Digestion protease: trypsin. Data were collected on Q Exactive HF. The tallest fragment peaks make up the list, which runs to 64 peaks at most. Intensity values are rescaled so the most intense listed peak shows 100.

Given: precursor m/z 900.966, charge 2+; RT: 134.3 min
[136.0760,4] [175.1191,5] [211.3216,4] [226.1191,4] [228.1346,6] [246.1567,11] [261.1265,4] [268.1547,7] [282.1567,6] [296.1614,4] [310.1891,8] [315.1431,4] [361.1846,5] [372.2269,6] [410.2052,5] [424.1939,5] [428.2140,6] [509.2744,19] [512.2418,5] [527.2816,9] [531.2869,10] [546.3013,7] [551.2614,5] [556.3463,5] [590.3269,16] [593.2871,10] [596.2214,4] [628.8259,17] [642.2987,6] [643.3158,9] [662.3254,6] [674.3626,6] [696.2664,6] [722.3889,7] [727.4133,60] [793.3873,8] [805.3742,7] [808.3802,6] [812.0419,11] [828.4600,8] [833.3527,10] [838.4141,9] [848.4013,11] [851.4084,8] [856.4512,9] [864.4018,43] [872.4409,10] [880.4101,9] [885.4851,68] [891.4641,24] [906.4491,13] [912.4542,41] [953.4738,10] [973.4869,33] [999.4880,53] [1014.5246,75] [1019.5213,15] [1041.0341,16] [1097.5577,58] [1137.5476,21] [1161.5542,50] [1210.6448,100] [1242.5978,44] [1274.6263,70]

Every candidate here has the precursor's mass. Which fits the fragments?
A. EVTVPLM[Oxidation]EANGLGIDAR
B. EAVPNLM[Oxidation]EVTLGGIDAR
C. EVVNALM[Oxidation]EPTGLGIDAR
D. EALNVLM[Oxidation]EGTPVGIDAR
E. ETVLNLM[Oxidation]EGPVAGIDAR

The peptide is EALNVLM[Oxidation]EGTPVGIDAR (D).

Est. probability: 99%
Fragment matches: y1 175.1191 | y2 246.1567 | y3 361.1846 | y5 531.2869 | y7 727.4133 | y8 828.4600 | y9 885.4851 | y10 1014.5246 | y11 1161.5542 | y12 1274.6263 | b4 428.2140 | b5 527.2816 | y11-CH4SO 1097.5577 | y12-CH4SO 1210.6448 | y12-H2O(2+) 628.8259 | b3-H2O 296.1614 | b4-H2O 410.2052 | b5-H2O 509.2744